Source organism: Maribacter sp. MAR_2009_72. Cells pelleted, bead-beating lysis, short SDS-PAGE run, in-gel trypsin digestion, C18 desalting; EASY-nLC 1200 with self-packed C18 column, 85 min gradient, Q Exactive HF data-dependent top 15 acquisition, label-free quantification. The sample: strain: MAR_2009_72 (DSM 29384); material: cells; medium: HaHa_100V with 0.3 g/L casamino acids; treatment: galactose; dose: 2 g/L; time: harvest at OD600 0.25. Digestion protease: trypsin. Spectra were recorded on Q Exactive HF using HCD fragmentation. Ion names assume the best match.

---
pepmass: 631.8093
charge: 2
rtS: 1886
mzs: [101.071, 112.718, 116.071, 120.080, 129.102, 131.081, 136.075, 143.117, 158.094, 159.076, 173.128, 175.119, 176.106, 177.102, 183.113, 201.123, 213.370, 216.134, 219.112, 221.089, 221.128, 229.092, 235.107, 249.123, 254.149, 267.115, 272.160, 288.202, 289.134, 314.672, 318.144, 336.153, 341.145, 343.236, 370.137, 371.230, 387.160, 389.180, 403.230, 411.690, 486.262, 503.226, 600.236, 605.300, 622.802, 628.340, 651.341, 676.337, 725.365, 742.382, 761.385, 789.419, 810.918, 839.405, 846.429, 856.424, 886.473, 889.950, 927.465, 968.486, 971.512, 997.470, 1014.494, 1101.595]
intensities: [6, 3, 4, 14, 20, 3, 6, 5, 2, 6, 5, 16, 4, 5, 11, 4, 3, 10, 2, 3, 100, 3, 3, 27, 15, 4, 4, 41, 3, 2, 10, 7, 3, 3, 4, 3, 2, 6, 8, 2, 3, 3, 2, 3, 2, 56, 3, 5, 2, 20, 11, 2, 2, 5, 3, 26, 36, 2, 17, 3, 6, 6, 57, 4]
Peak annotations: {"175.119": "y1 +R", "288.202": "y2 +L", "403.230": "y3 +D", "628.340": "y5 +PQ", "314.672": "y5²⁺", "742.382": "y6 +N", "856.424": "y7 +N", "927.465": "y8 +A", "1014.494": "y9 +S", "249.123": "b2 +TF", "336.153": "b3 +S", "158.094": "y1-NH3", "839.405": "y7-NH3", "997.470": "y9-NH3", "318.144": "b3-H2O", "389.180": "b4-H2O", "503.226": "b5-H2O", "221.128": "a2", "622.802": "precursor-H2O²⁺", "131.081": "int SA-CO", "159.076": "int SA", "229.092": "int NN", "235.107": "int FS", "341.145": "int PQD", "387.160": "int SANN", "101.071": "immonium Q", "120.080": "immonium F"}
Best match: TFSANNPQDLR, probability 0.99
Molecular formula: C53H83N17O19; Monoisotopic mass: 1261.6051 Da; Explained intensity: 68%; Bonds covered: 8 of 10; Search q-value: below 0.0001; Observed mass: 1261.604 Da